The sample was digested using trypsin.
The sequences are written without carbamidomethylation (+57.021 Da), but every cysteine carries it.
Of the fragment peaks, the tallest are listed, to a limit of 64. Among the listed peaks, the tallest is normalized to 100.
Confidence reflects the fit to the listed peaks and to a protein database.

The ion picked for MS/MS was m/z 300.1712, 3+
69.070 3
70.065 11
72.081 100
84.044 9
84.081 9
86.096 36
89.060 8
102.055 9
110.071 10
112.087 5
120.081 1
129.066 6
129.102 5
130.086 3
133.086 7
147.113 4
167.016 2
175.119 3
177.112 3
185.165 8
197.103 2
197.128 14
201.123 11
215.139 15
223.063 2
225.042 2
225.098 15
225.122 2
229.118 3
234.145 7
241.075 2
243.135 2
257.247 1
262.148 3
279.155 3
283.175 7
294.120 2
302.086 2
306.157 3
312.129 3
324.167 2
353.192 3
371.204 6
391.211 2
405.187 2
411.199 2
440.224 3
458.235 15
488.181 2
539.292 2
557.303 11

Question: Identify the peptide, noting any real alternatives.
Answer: VEIVSHSK [0.99]

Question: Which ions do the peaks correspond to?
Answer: 147.11 (y1) | 234.15 (y2) | 371.20 (y3) | 458.24 (y4) | 557.30 (y5) | 279.16 (y5^2+) | 229.12 (b2) | 129.10 (y1-H2O) | 130.09 (y1-NH3) | 353.19 (y3-H2O) | 440.22 (y4-H2O) | 539.29 (y5-H2O) | 391.21 (y7-H2O^2+) | 201.12 (a2) | 197.10 (internal SH-CO) | 215.14 (internal EI-CO) | 225.10 (internal SH) | 225.12 (internal EI-H2O) | 243.14 (internal EI) | 294.12 (internal SHS-H2O) | 306.16 (internal VSH-H2O) | 312.13 (internal SHS) | 324.17 (internal VSH) | 411.20 (internal VSHS) | 72.08 (immonium V) | 84.04 (immonium E-H2O) | 84.08 (immonium K-NH3) | 86.10 (immonium L/I) | 102.06 (immonium E) | 110.07 (immonium H)

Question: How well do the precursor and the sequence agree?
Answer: Calculation gives m/z 300.1713, hence an error of -0.2 ppm.